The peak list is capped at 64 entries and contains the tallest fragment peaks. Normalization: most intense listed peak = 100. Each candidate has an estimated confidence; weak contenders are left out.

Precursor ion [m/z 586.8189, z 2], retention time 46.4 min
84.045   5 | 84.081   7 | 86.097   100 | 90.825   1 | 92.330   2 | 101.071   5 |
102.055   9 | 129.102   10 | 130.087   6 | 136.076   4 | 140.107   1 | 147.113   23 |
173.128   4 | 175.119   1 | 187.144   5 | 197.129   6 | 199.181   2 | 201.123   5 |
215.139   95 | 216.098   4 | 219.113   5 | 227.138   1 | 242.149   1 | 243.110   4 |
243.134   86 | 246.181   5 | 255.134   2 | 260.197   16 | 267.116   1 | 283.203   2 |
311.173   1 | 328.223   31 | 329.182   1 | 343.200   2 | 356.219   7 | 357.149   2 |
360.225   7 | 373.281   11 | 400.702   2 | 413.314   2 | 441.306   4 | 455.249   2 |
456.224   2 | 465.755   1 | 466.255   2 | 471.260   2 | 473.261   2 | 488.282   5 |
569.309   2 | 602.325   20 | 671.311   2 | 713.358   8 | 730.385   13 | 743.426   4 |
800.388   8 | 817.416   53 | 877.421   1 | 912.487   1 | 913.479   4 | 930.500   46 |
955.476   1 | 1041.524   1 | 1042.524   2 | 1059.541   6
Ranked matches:
1. LELSQNQNVK, probability 99%
Formula: C49H85N15O18
Mass error: +3.0 ppm
Intensity explained: 88%
Bonds covered: 9 of 9
Protein: Transferrin receptor protein 1 (Tfrc, Q62351)
Position in protein: 367-376
Protein's organism: Mus musculus
Order not shown by the fragments: none
Explained peaks:
- 84.05: E-18 immonium
- 84.08: K-17 immonium
- 86.10: L/I immonium
- 101.07: Q immonium
- 102.06: E immonium
- 129.10: y1-18
- 130.09: y1-17
- 147.11: y1
- 173.13: LS-28 internal
- 201.12: LS internal
- 215.14: a2
- 216.10: SQ internal
- 243.11: QN internal
- 243.13: b2
- 246.18: y2
- 311.17: LSQ-18 internal
- 328.22: a3
- 329.18: LSQ internal
- 343.20: y3-17
- 356.22: b3
- 357.15: NQN internal
- 360.23: y3
- 400.70: y7-17(2+)
- 465.76: y8(2+)
- 471.26: y4-17
- 488.28: y4
- 602.33: y5
- 713.36: y6-17
- 730.39: y6
- 800.39: y7-17
- 817.42: y7
- 912.49: y8-18
- 913.48: y8-17
- 930.50: y8
- 1041.52: y9-18
- 1042.52: y9-17
- 1059.54: y9

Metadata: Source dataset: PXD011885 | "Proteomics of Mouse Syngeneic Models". Species: Mus musculus. The sample was digested using trypsin. Acquired on Q Exactive with HCD.